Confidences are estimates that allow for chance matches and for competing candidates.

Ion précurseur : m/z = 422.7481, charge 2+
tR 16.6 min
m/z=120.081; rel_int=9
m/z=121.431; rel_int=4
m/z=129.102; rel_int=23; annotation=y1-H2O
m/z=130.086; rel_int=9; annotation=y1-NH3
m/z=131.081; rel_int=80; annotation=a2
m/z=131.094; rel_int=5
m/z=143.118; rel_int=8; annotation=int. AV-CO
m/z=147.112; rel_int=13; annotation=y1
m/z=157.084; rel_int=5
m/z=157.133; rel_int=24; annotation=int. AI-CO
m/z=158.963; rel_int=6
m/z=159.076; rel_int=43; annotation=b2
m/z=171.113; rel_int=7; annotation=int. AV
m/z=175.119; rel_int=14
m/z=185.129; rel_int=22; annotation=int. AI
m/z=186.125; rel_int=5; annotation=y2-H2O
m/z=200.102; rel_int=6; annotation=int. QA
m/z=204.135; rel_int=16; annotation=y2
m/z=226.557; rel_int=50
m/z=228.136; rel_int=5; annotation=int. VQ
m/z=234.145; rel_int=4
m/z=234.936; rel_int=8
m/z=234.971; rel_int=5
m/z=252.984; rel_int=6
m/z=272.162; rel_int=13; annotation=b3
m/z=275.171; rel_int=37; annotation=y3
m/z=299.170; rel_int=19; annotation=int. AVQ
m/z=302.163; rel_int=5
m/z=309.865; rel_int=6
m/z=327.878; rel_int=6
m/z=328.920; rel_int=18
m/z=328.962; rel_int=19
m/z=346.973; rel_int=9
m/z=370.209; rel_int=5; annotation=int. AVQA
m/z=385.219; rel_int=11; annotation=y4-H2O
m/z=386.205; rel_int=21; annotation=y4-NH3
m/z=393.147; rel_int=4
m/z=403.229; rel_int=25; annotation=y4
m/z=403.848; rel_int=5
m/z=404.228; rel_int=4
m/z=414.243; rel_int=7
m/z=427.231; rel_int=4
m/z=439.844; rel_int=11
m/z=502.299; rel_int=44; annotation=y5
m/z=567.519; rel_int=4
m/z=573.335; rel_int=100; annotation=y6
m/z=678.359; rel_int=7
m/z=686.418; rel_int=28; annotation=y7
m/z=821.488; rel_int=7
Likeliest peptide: SAIAVQAGK, probability 99%
PTMs: none
Elemental formula: C36H65N11O12
Monoisotopic mass: 843.4814 Da
Matched intensity: 71%
Backbone bonds with an ion: 7 of 8
Observed mass: 843.482 Da
Order not shown by the fragments: S1-A2

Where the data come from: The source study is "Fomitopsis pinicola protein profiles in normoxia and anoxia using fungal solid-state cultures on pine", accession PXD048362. The specimen is from Fomitopsis pinicola. Protease used: trypsin. Acquired on Orbitrap Exploris 480.